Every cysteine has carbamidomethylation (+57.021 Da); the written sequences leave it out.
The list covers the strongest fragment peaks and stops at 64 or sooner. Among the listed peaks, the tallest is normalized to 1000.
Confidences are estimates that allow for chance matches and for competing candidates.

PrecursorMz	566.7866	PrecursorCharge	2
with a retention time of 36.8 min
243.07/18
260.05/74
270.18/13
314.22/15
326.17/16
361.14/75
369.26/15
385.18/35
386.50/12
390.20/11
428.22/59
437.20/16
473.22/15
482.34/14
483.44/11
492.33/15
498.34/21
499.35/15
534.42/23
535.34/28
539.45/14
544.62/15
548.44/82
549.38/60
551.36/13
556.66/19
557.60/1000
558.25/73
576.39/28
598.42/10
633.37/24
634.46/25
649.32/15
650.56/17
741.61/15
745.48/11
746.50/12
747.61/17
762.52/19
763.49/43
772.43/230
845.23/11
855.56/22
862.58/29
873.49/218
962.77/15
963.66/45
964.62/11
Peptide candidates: {"MQTPVSVNEK": "probable"}
Theoretical neutral mass: 1131.5594 Da; Precursor error: -0.7 ppm; Backbone bonds with an ion: 3 of 9; Protein's organism: Bacillus subtilis; Precursor neutral mass: 1131.559 Da; Residues the ladder does not order: M1-Q2, P4-V5, S6-K10
Identified fragments: b2 (260.05) | b3 (361.14) | y8-H2O 2+ (428.22) | parent-H2O 2+ (557.60) | y5 (576.39) | y7 (772.43) | y8-H2O (855.56) | y8 (873.49)

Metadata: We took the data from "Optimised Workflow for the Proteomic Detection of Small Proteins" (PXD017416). organism=Bacillus subtilis subsp. subtilis str. 168. Conditions of this sample: strain: 168 trp+; material: cells; extract: trypsin digest; method: LTQ Orbitrap Elite, CID. Digestion of the proteins employed trypsin. MS/MS fragmentation: CID. Expect fragment mass errors of up to 0.5 m/z.